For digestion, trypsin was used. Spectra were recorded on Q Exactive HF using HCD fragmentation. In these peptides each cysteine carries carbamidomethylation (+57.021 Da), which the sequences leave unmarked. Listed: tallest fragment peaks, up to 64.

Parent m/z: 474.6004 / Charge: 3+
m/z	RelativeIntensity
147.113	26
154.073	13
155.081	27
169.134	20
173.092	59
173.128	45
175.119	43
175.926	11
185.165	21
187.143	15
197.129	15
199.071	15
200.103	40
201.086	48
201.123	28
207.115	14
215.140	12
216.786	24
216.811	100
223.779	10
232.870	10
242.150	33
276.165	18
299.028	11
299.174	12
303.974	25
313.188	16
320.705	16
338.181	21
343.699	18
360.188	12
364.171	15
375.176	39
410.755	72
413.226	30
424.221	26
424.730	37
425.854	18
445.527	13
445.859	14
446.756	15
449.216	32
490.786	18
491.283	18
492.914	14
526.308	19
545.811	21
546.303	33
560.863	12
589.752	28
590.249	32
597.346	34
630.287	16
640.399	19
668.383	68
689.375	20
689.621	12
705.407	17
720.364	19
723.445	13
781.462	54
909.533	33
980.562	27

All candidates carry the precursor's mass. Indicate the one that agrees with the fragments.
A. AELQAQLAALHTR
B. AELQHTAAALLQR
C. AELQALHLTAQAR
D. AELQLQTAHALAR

It is A, AELQAQLAALHTR. Matches (b and y ions) = 13 for A, 4 for B, 6 for C and 4 for D.

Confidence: very high
Assigned peaks: 173.092 (a2); 175.119 (y1); 201.086 (b2); 207.115 (y3^2); 276.165 (y2); 299.174 (y5^2); 313.188 (internal-LQA); 413.226 (y3); 424.221 (b4-H2O); 446.756 (y8-NH3^2); 490.786 (y9^2); 526.308 (y4); 545.811 (y10-H2O^2); 546.303 (y10-NH3^2); 597.346 (y5); 668.383 (y6); 781.462 (y7); 909.533 (y8); 980.562 (y9)